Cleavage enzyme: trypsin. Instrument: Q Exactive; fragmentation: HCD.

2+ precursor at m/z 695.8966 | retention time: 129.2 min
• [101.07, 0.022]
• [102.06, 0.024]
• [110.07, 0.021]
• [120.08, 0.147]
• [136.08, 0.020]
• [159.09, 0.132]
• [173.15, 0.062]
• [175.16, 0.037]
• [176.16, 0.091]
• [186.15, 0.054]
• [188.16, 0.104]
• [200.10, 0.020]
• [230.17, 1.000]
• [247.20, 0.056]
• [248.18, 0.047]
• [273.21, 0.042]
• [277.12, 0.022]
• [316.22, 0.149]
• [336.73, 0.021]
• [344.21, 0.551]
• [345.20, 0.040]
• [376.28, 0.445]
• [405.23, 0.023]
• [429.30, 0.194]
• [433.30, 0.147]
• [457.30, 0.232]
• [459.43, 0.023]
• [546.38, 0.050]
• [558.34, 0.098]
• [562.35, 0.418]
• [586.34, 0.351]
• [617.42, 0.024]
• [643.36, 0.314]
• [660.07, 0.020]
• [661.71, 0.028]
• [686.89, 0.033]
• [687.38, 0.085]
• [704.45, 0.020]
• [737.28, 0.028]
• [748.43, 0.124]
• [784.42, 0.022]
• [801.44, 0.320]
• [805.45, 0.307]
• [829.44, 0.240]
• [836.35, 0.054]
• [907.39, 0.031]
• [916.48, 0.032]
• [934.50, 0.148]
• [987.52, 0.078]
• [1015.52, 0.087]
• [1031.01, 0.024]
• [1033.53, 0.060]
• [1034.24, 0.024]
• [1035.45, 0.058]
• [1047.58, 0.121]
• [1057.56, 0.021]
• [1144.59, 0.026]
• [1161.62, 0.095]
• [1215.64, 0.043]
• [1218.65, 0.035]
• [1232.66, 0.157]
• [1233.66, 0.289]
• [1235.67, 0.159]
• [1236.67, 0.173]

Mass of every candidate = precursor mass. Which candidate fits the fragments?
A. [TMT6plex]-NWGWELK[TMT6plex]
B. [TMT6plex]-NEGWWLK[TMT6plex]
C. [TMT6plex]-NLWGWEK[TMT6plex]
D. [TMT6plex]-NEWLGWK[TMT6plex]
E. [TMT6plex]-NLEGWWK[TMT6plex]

Chosen: E ([TMT6plex]-NLEGWWK[TMT6plex]).

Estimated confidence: confident
Peak identities:
Imm-E	102.06
Imm-W	159.09
cleaved tag	230.17
a1	316.22
b1	344.21
y1	376.28
a2	429.30
b2	457.30
a3	558.34
y2	562.35
b3	586.34
b4	643.36
parent-H2O++	686.89
parent-NH3++	687.38
y3	748.43
a5	801.44
y4	805.45
b5	829.44
y5-H2O	916.48
y5	934.50
a6	987.52
b6	1015.52
y6	1047.58